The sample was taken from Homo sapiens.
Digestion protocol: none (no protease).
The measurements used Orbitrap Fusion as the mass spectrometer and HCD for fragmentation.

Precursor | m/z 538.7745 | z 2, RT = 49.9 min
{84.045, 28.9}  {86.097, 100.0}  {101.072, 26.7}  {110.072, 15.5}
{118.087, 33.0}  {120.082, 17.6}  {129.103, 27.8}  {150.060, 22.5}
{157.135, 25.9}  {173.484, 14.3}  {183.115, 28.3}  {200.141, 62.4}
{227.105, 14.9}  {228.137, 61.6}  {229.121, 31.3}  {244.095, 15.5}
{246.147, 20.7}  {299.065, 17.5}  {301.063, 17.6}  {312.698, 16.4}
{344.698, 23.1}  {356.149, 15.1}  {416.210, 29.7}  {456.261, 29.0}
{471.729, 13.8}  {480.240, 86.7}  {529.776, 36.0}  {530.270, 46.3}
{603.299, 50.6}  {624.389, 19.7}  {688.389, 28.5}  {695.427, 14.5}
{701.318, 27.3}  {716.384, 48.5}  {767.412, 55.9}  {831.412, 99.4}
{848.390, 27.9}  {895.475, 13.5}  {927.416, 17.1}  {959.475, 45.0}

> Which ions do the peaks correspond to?
ion	m/z
y(1)+	118.087
y(2)+	246.147
b(4)+	456.261
b(5)+	603.299
b(6)+	716.384
b(7)+	831.412
b(7)++	416.210
b(8)+	959.475
b(8)++	480.240
y(2)-H2O+	228.137
y(2)-NH3+	229.121
b(7)-CH4SO+	767.412
b(8)-CH4SO+	895.475
b(8)-NH3++	471.729
a(2)+	157.135
a(6)+	688.389
p-H2O++	529.776
p-NH3++	530.270
int. DQ	244.095
immonium Q-NH3	84.045
immonium L/I	86.097
immonium Q	101.072

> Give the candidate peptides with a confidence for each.
ALRDM[+15.9949]LDQV (confidence 0.99)

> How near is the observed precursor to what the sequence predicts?
A theoretical m/z of 538.7739 puts the error at +1.2 ppm.

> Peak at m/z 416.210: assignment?
The m/z 416.210 peak is b(7)++, meaning the first 7 residues (ALRDMLD), charge 2+.